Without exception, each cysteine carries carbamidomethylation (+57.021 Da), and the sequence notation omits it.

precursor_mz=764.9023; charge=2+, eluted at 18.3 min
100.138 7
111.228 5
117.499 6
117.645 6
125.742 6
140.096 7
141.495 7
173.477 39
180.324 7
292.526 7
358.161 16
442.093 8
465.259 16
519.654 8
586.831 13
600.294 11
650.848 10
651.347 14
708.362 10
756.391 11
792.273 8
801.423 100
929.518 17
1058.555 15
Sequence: IDELEKPQTAQTR (almost certain)
Modifications: none; Monoisotopic mass: 1527.7893 Da; Error: +0.5 ppm; Explained intensity: 63%; Bond coverage: 6 of 12; From protein: Poly(A) binding protein Nab2 (nab2, B6K495); Location: 75-87
Peak labels: 801.423 is y7; 929.518 is y8; 358.161 is b3; 465.259 is y8²⁺; 1058.555 is y9; 651.347 is y11²⁺ 13C; 756.391 is parent-NH3²⁺; 600.294 is b5; 708.362 is y12²⁺; 650.848 is y11²⁺

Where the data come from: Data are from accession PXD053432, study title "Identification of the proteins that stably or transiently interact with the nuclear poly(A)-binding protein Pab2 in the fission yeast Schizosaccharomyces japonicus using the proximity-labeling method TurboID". Species: Schizosaccharomyces japonicus. Experimental condition: material: vegetative cells; genotype: Pab2-TurboID fusion; treatment: bait: Pab2-TurboID proximity labeling; extract: streptavidin enrichment of biotinylated proteins. Proteins were subjected to digestion with trypsin. Fragmentation: HCD; instrument: Orbitrap Fusion.